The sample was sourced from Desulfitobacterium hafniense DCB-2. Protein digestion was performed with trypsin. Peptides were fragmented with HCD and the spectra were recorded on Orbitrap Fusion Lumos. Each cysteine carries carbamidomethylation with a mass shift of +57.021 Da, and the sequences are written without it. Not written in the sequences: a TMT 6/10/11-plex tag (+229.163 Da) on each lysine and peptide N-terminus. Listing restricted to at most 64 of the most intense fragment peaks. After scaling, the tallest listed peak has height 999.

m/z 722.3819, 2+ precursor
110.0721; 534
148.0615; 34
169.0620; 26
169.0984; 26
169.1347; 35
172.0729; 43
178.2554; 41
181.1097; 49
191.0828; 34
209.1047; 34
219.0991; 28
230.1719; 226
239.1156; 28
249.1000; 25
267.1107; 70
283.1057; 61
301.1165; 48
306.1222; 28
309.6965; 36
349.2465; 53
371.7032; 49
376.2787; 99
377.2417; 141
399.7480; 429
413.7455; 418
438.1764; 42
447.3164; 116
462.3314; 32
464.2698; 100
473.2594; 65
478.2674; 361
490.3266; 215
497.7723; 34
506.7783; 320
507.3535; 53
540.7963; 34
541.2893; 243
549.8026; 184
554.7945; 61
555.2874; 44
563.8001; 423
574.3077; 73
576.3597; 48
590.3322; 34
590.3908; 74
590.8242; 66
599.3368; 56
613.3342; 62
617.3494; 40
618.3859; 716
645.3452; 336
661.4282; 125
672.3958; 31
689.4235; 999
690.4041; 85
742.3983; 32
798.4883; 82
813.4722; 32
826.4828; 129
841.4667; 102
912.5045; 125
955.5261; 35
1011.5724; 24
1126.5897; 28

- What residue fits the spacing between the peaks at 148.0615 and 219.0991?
  Difference 71.0376, in line with alanine (A) (residue mass 71.0371).

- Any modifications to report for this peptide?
  Negative.

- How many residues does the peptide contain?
  The peptide has 11 residues.

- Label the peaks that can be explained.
  148.0615 y1 +E, 219.0991 y2 +A, 377.2417 b1 +F, 490.3266 b2 +L, 618.3859 b3 +Q, 689.4235 b4 +A, 826.4828 b5 +H, 413.7455 b5++, 955.5261 b6 +E, 478.2674 b6++, 506.7783 b7++ +G, 1126.5897 b8 +N, 563.8001 b8++, 613.3342 b9++ +V, 672.3958 b4-NH3, 497.7723 b7-H2O++, 554.7945 b8-H2O++, 555.2874 b8-NH3++, 349.2465 a1, 462.3314 a2, 590.3908 a3, 661.4282 a4, 798.4883 a5, 172.0729 GN internal, 181.1097 AH-CO internal, 209.1047 AH internal, 239.1156 HE-CO internal, 249.1000 HE-H2O internal, 267.1107 HE internal, 283.1057 EGN-H2O internal, 301.1165 EGN internal, 438.1764 HEGN internal, 110.0721 H immonium, 230.1719 tag ion

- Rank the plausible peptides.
  FLQAHEGNVAE (99%)

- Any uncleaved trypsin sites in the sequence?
  The peptide contains none.

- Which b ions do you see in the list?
  b1, b2, b3, b4, b5, b6, b7, b8 and b9.